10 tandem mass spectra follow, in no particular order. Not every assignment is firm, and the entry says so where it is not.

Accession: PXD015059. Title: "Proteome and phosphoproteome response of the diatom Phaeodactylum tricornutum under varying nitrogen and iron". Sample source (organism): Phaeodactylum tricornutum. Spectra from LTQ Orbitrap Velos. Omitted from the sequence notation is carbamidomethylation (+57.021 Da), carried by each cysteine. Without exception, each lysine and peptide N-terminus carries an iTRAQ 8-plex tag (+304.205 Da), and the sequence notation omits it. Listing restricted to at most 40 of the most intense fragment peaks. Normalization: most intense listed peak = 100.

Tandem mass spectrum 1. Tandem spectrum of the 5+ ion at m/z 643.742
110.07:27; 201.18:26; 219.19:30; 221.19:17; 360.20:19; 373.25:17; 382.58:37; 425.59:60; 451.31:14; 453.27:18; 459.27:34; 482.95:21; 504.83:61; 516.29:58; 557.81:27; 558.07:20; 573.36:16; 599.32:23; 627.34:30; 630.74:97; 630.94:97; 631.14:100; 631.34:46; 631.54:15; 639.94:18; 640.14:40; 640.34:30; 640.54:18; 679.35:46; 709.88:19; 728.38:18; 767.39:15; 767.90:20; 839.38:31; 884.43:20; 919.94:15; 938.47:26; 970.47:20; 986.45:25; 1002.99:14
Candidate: LTGKHETASM(ox)DKFCYGVANR isolated at M+1 (confidence 0.99)
Monoisotopic mass: 3212.6839 Da; Bonds covered: 13 of 19; Measured neutral mass: 3213.674 Da (M+1 peak)
Assigned peaks:
  110.07 imm. H
  360.20 y(3)
  382.58 b(5)+++
  425.59 b(6)+++
  459.27 y(4)
  482.95 b(8)+++
  504.83 b(4)++
  516.29 y(5)
  573.36 b(5)++
  599.32 b(11)+++
  630.74 p-CH4SO^5
  630.94 p-CH4SO^5 M+1
  631.14 p-CH4SO^5 M+2
  631.34 p-CH4SO^5 M+3
  639.94 p-H2O^5
  640.14 p-NH3^5
  640.34 p-NH3^5 M+1
  640.54 p-NH3^5 M+2
  679.35 y(6)
  709.88 y(9)++
  767.39 y(10)++
  767.90 y(10)++ M+1
  839.38 y(7)
  884.43 y(12)++
  919.94 y(13)++
  938.47 y(14)-CH4SO++
  970.47 y(14)++
  986.45 y(8)

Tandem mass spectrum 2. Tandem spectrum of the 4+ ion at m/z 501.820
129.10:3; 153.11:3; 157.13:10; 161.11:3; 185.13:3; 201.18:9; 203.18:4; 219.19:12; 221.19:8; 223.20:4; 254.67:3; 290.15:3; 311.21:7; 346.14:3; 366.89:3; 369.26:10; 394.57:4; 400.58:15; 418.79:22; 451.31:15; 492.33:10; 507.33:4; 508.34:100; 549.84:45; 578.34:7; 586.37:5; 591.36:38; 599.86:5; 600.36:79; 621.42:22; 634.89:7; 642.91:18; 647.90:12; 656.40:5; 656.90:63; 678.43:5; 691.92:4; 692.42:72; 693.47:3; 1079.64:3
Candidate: KVFDTLAIGK (confidence 0.99)
Monoisotopic mass: 2003.2547 Da; Bonds covered: 9 of 9; Measured neutral mass: 2003.251 Da
Assigned peaks:
  157.13 internal LA-CO
  185.13 internal LA
  254.67 y(2)++
  311.21 y(3)++
  369.26 b(1)++
  418.79 b(2)++
  451.31 y(1)
  492.33 b(3)++
  508.34 y(2)
  549.84 b(4)++
  591.36 b(5)-H2O++
  600.36 b(5)++
  621.42 y(3)
  647.90 b(6)-H2O++
  656.90 b(6)++
  692.42 b(7)++

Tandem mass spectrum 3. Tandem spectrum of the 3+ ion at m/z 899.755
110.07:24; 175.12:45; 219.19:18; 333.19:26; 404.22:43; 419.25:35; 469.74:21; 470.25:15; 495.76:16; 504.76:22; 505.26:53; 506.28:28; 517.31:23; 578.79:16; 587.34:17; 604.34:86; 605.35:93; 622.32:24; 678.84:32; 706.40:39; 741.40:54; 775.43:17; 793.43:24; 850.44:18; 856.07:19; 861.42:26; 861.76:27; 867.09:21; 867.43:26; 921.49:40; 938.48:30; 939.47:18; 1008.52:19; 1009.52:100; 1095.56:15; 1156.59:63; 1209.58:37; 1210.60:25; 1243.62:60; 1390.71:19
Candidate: NSVTSQSSNFSFAS(ph)QHSLASAR (confidence 0.99)
Monoisotopic mass: 2696.2498 Da; Bonds covered: 15 of 21; Measured neutral mass: 2696.243 Da
Assigned peaks:
  110.07 imm. H
  175.12 y(1)
  333.19 y(3)
  404.22 y(4)
  419.25 b(1)
  469.74 y(9)-H3PO4++
  470.25 y(9)-H3PO4++ M+1
  505.26 y(10)-H3PO4++
  506.28 b(2)
  517.31 y(5)
  578.79 y(11)-H3PO4++
  587.34 b(3)-H2O
  604.34 y(6)
  605.35 b(3)
  622.32 y(12)-H3PO4++
  706.40 b(4)
  741.40 y(7)
  775.43 b(5)-H2O
  793.43 b(5)
  867.09 p-H3PO4+++
  867.43 p-H3PO4+++ M+1
  921.49 b(6)
  938.48 y(9)-H3PO4
  939.47 y(9)-H3PO4 M+1
  1008.52 b(7)
  1009.52 y(10)-H3PO4
  1095.56 b(8)
  1156.59 y(11)-H3PO4
  1209.58 b(9)
  1210.60 b(9) M+1
  1243.62 y(12)-H3PO4

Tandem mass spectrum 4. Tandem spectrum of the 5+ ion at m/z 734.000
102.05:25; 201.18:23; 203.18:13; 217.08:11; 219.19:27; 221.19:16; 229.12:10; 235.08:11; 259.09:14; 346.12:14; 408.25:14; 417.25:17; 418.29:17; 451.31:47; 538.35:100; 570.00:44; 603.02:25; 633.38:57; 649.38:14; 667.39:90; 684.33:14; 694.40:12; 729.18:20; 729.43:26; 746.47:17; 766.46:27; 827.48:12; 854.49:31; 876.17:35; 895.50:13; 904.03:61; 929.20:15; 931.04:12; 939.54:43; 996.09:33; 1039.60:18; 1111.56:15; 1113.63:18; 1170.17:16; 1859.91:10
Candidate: ITNISAEKNQVALSM(ox)LSESEEVESK isolated at M+1 (confidence 0.99)
Monoisotopic mass: 3663.9645 Da; Bonds covered: 14 of 24; Measured neutral mass: 3664.964 Da (M+1 peak)
Assigned peaks:
  102.05 imm. E
  217.08 internal SE
  229.12 internal EV
  235.08 internal SM(ox)
  259.09 internal EE
  346.12 internal ESE
  418.29 b(1)
  451.31 y(1)
  538.35 y(2)
  633.38 b(3)
  649.38 y(3)-H2O
  667.39 y(3)
  746.47 b(4)
  766.46 y(4)
  854.49 b(10)++
  895.50 y(5)
  904.03 b(11)++
  931.04 b(12)-NH3++
  939.54 b(12)++
  996.09 b(13)++
  1039.60 b(14)++
  1111.56 y(7)

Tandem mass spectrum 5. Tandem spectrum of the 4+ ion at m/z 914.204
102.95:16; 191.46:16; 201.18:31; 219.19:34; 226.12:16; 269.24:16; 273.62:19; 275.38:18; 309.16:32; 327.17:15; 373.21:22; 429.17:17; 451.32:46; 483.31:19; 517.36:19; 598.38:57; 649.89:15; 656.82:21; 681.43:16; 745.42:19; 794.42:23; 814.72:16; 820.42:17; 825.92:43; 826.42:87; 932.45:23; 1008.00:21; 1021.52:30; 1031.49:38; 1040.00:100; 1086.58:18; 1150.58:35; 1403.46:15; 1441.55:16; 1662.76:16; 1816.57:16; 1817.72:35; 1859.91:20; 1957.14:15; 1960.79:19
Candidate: no confident match
Measured neutral mass: 3652.787 Da

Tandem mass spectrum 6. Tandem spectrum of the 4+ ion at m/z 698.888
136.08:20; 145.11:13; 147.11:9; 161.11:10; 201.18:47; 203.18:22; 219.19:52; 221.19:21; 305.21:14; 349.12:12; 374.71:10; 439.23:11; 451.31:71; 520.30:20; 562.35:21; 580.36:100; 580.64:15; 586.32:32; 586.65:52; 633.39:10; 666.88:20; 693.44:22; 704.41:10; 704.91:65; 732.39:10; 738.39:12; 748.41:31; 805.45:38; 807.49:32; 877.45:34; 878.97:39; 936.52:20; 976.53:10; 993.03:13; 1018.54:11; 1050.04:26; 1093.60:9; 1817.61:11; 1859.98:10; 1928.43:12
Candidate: SQIDEVKSNM(ox)VENIEK isolated at M+1 (confidence 0.99)
Monoisotopic mass: 2790.5201 Da; Bonds covered: 13 of 15; Measured neutral mass: 2791.523 Da (M+1 peak)
Assigned peaks:
  305.21 cleaved tag
  349.12 internal SNM(ox)
  451.31 y(1)
  520.30 b(2)
  562.35 y(2)-H2O
  580.36 y(2)
  633.39 b(3)
  693.44 y(3)
  704.91 b(7)++
  748.41 b(4)
  805.45 b(9)++
  807.49 y(4)
  877.45 b(5)
  878.97 b(10)++
  936.52 y(5)
  976.53 b(6)
  993.03 b(12)++
  1050.04 b(13)++

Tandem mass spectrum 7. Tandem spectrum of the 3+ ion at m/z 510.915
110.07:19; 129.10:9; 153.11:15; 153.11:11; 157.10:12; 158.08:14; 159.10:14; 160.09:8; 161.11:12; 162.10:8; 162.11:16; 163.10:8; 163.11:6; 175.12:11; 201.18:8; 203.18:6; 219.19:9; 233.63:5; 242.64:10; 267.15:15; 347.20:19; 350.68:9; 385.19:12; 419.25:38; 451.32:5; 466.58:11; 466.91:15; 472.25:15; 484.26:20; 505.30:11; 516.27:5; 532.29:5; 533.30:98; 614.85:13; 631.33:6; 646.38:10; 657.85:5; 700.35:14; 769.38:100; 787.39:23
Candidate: NNLSS(ph)FHTAR (confidence 0.95)
Monoisotopic mass: 1529.7295 Da; Bonds covered: 7 of 9; Measured neutral mass: 1529.723 Da
Assigned peaks:
  110.07 imm. H
  175.12 y(1)
  233.63 y(4)-H2O++
  242.64 y(4)++
  347.20 y(3)
  350.68 y(6)-H3PO4++
  419.25 b(1)
  484.26 y(4)
  505.30 a(2)
  516.27 b(2)-NH3
  533.30 b(2)
  631.33 y(5)
  646.38 b(3)
  700.35 y(6)-H3PO4
  787.39 y(7)-H3PO4

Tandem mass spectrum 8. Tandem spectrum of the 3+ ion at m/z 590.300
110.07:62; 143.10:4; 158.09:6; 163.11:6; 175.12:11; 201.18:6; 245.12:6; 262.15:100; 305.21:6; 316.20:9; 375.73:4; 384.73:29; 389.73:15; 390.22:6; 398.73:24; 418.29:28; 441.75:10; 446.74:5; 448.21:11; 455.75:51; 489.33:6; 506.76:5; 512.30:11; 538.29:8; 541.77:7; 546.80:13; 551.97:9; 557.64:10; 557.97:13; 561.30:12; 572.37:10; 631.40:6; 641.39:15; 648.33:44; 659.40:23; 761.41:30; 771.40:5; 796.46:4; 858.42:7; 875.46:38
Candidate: IAT(ph)SHNLSIADSR (confidence 0.65); else IATS(ph)HNLSIADSR (confidence 0.30)
The fragments leave the site open.
Measured neutral mass: 1767.878 Da
Assigned peaks (best match):
  110.07 imm. H
  158.09 y(1)-NH3
  175.12 y(1)
  245.12 y(2)-NH3
  262.15 y(2)
  305.21 cleaved tag
  398.73 b(5)-H3PO4++
  418.29 b(1)
  448.21 y(4)
  455.75 b(6)-H3PO4++
  489.33 b(2)
  506.76 y(9)++
  512.30 b(7)-H3PO4++
  557.64 p-H3PO4+++
  557.97 p-H3PO4+++ M+1
  561.30 y(5)
  572.37 b(3)-H3PO4
  648.33 y(6)
  659.40 b(4)-H3PO4
  761.41 y(7)
  796.46 b(5)-H3PO4
  875.46 y(8)

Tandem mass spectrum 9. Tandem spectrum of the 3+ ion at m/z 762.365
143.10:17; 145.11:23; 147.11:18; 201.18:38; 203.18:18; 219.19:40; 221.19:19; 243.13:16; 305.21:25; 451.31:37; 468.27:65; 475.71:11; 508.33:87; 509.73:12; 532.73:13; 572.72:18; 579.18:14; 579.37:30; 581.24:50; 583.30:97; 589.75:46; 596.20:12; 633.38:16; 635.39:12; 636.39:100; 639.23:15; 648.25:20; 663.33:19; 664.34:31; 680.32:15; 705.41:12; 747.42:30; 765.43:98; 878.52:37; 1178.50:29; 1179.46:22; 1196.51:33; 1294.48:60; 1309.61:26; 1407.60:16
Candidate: YDSS(ph)NNNDLIEGAGK (confidence 0.60); else YDS(ph)SNNNDLIEGAGK (confidence 0.35)
The fragments leave the site open.
Measured neutral mass: 2284.073 Da
Assigned peaks (best match):
  243.13 internal IE
  305.21 cleaved tag
  451.31 y(1)
  468.27 b(1)
  508.33 y(2)
  579.37 y(3)
  583.30 b(2)
  636.39 y(4)
  747.42 y(5)-H2O
  765.43 y(5)
  878.52 y(6)
  1179.46 b(7)
  1196.51 b(8)-H3PO4
  1294.48 b(8)
  1309.61 b(9)-H3PO4
  1407.60 b(9)

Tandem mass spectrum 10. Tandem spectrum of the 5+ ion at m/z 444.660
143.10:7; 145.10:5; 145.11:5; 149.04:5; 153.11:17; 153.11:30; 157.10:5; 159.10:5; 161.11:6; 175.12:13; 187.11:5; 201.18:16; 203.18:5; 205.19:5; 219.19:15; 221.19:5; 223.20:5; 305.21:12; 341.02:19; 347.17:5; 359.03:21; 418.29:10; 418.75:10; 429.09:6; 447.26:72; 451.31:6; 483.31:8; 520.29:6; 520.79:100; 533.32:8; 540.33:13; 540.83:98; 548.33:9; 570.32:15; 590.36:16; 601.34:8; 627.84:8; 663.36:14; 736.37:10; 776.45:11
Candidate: IDKDVFGGKGDR (confidence 0.99)
Monoisotopic mass: 2218.2838 Da; Bonds covered: 9 of 11; Measured neutral mass: 2218.264 Da
Assigned peaks:
  175.12 y(1)
  305.21 cleaved tag
  347.17 y(3)
  418.29 b(1)
  418.75 y(5)++
  447.26 y(6)++
  483.31 b(3)++
  520.79 y(7)++
  533.32 b(2)
  540.83 b(4)++
  548.33 internal DK
  570.32 y(8)++
  590.36 b(5)++
  601.34 y(11)+++
  627.84 y(9)++
  663.36 internal DKD